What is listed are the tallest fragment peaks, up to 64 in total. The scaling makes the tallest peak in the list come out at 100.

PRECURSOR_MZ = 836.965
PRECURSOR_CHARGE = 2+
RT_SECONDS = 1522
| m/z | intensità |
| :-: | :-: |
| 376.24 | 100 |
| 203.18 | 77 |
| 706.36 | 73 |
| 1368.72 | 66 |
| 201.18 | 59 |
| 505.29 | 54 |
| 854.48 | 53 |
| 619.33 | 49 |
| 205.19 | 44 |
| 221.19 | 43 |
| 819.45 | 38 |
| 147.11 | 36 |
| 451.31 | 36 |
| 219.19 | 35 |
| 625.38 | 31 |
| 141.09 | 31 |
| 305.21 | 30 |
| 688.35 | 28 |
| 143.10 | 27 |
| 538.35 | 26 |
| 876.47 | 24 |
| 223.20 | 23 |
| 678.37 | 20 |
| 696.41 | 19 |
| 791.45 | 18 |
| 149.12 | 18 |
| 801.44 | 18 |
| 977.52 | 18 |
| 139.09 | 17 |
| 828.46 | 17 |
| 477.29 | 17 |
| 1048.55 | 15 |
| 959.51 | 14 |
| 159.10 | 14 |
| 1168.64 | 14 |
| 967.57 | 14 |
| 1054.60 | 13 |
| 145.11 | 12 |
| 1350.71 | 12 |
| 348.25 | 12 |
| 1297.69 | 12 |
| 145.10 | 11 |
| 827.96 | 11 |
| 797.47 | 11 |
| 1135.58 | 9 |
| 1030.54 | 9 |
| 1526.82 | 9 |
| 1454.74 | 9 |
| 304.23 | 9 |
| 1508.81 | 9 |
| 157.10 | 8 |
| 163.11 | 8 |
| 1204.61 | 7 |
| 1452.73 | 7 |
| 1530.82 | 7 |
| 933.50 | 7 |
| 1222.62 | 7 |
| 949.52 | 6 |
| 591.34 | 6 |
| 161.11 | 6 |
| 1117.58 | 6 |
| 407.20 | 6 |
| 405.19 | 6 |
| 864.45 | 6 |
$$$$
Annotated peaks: {"a(1)": 348.25, "b(1)": 376.24, "y(1)": 451.31, "a(2)": 477.29, "b(2)": 505.29, "y(2)": 538.35, "a(3)": 591.34, "b(3)": 619.33, "y(3)": 625.38, "a(4)": 678.37, "b(4)-H2O": 688.35, "y(4)": 696.41, "b(4)": 706.36, "a(5)": 791.45, "y(5)": 797.47, "b(5)-H2O": 801.44, "b(5)": 819.45, "prec-H2O++": 827.96, "prec-NH3++": 828.46, "y(6)": 854.48, "b(6)": 876.47, "a(7)": 949.52, "b(7)-H2O": 959.51, "y(7)": 967.57, "b(7)": 977.52, "b(8)-H2O": 1030.54, "b(8)": 1048.55, "y(8)": 1054.60, "b(9)-H2O": 1117.58, "b(9)": 1135.58, "y(9)": 1168.64, "b(10)-H2O": 1204.61, "b(10)": 1222.62, "y(10)": 1297.69}
ID: [iTRAQ8plex]-AENSIGTASSK[iTRAQ8plex]
Match confidence: confident, 99%
PTMs: an iTRAQ 8-plex tag on the N-terminus and an iTRAQ 8-plex tag on K11
Elemental formula: C56[13C]14H121N19[15N]2O25
Matched intensity: 55%
Stretches of unproven order: none

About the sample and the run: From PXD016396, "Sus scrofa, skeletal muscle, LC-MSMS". Source species: Sus scrofa domesticus. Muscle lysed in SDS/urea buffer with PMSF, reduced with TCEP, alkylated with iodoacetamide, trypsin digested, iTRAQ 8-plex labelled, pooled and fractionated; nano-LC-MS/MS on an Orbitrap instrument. Experimental condition: run type: fraction series; strain: Duroc x Landrace x Large White crossbred; material: longissimus dorsi skeletal muscle; multiplexed diets: control (1.31% lysine), lysine deficiency (0.83% lysine), lysine rescue, pooled reference; fraction: 8. enzyme=trypsin. Fragment spectra were generated by HCD and measured on Orbitrap Fusion.